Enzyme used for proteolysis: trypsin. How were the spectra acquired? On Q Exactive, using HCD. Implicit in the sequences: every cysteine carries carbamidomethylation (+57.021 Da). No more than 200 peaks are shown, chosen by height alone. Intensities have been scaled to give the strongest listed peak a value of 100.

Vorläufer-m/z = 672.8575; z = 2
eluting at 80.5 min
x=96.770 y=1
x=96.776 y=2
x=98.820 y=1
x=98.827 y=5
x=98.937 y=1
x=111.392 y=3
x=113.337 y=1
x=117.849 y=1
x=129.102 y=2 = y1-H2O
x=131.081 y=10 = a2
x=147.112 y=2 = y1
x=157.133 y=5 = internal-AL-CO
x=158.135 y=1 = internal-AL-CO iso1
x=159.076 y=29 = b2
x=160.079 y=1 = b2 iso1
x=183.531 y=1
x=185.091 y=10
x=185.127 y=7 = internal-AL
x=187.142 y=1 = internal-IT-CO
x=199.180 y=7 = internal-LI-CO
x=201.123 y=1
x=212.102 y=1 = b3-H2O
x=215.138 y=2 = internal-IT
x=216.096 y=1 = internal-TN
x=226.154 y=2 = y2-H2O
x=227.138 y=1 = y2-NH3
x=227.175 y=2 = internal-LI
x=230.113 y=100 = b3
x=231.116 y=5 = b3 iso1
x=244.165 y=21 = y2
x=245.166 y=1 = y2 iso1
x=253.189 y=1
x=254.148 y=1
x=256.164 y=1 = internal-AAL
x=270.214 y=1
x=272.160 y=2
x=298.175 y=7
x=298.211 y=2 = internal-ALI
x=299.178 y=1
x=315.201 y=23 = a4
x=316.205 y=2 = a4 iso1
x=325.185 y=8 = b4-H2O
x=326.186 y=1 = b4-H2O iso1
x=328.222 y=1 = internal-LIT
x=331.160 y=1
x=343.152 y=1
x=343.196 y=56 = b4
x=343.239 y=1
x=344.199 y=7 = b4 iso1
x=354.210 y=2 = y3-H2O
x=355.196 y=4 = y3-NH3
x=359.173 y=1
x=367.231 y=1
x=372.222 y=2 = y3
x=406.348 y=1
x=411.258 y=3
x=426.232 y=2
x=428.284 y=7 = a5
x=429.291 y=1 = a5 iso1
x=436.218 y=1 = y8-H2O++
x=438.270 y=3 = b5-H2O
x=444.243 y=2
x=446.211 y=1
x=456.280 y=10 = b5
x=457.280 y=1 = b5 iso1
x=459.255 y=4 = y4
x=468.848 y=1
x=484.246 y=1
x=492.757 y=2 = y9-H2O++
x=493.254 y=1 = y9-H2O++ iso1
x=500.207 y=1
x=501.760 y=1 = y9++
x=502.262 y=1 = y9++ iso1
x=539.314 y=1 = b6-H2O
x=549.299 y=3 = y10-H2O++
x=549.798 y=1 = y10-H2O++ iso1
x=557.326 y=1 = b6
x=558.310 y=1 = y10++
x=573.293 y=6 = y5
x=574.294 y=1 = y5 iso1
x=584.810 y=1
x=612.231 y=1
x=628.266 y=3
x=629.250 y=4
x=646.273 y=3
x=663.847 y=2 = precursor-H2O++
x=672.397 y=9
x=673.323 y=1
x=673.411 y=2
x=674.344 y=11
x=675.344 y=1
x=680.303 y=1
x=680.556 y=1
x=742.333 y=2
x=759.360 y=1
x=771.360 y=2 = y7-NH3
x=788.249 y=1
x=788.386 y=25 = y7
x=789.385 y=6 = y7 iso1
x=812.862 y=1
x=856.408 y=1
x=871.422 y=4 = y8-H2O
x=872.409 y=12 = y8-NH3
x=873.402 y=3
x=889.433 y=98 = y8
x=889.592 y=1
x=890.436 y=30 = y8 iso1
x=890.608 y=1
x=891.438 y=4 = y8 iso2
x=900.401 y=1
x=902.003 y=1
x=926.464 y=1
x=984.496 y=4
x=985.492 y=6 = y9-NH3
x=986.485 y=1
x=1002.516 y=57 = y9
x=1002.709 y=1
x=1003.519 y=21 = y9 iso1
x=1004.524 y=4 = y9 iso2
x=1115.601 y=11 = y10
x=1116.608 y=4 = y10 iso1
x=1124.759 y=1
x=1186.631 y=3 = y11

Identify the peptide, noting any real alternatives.
  SAALITNTNSQPK 0.99

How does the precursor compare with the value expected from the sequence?
Theoretical m/z 672.8595; mass error -3.0 ppm.

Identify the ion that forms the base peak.
At m/z 230.113: b3, corresponding to the first 3 residues (SAA), charge 1+.

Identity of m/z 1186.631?
Ion y11 is the peak at m/z 1186.631: the last 11 residues (ALITNTNSQPK), charge 1+.